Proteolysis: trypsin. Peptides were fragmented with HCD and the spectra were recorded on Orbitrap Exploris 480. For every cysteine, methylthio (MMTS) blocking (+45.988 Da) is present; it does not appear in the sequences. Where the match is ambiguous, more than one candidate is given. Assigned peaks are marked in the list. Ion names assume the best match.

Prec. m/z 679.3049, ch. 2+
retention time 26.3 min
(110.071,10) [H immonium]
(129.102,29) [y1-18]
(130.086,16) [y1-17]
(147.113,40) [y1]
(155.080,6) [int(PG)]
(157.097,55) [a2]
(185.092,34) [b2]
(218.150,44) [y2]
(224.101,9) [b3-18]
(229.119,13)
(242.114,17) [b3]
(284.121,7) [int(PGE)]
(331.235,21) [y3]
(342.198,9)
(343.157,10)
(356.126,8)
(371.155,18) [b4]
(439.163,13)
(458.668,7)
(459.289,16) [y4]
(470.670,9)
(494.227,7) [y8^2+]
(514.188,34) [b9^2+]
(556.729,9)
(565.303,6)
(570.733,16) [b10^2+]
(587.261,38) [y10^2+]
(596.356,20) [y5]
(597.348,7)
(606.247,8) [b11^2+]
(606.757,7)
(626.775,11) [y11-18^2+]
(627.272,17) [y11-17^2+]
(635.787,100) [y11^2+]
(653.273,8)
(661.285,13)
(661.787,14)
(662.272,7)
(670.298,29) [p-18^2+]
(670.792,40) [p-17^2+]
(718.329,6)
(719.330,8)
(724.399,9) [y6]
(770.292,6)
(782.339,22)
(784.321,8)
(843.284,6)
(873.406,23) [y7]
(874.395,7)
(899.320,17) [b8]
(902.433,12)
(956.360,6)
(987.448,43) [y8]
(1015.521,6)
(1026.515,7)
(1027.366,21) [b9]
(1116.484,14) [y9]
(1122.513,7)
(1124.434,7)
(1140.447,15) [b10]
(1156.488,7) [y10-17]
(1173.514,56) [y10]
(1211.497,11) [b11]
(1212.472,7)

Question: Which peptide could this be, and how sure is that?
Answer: SPGENCQHQLAK
Conf.: near certain

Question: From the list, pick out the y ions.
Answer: y1, y2, y3, y4, y5, y6, y7, y8, y9, y10 and y11.